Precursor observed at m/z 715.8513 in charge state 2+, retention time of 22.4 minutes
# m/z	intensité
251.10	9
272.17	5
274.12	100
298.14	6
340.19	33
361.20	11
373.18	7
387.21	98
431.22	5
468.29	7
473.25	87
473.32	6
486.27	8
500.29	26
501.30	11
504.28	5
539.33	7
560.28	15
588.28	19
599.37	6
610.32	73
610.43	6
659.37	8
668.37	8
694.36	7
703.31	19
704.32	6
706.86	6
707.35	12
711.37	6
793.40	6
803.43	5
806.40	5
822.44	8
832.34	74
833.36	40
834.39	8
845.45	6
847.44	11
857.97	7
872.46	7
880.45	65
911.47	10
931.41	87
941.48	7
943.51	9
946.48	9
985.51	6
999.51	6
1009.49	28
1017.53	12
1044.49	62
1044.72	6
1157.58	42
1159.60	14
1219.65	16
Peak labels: b2 (274.12), b3 (387.21), y4 (473.25), b4 (500.29), y5 (588.28), y6 (703.31), y7 (832.34), y8 (931.41), y9 (1044.49), y10 (1157.58)
Proposed sequence: C(cam)LLLVEDDPSNR
Posterior probability: 99%
Theoretical neutral mass: 1429.6871 Da
Mass error: +0.6 ppm
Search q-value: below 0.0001
Stretches of unproven order: C1-L2, P9-R12

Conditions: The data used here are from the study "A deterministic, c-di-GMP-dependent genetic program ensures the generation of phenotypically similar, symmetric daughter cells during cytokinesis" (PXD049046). The sample analysed here came from Myxococcus xanthus. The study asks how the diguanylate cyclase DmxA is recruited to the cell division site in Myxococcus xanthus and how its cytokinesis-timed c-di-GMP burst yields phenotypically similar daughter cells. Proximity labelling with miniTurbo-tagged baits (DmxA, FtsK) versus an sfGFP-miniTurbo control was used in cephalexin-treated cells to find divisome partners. The sample: material: cells; treatment: biotin 100 µM and cephalexin 35 µg/ml; time: 4 h; medium: 1% CTT liquid medium; extract: streptavidin enrichment of biotinylated proteins, on-bead tryptic digest. Digestion protease: trypsin. The measurements used Orbitrap Exploris 480 as the mass spectrometer and HCD for fragmentation.